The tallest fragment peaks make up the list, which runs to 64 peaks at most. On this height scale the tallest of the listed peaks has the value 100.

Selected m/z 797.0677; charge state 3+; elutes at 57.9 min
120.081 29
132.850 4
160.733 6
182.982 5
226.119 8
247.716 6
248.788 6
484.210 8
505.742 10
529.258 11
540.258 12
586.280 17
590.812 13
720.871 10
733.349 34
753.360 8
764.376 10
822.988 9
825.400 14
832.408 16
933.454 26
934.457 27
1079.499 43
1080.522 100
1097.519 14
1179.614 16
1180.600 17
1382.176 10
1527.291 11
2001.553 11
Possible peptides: {"VPQEELENASLVFTVFGHNMK": "probable"}
Mods: none | Chemical formula: C107H165N27O33S | Mass error: +1.2 ppm | Species: Homo sapiens | Measured neutral mass: 2388.181 Da
Peak annotations:
| m/z | ion |
|---|---|
| 1080.522 | y9 |
| 1079.499 | b10-H2O |
| 733.349 | y6 |
| 120.081 | immonium F |
| 934.457 | y8 iso1 |
| 933.454 | y8 |
| 586.280 | y5 |
| 1179.614 | y10 |
| 832.408 | y7 |
| 825.400 | b7 |
| 1097.519 | b10 |
| 529.258 | y4 |
| 226.119 | internal PQ |
| 484.210 | internal PQEE |

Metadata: The material is from Homo sapiens. Digestion was done with trypsin. For these spectra the fragmentation method was HCD.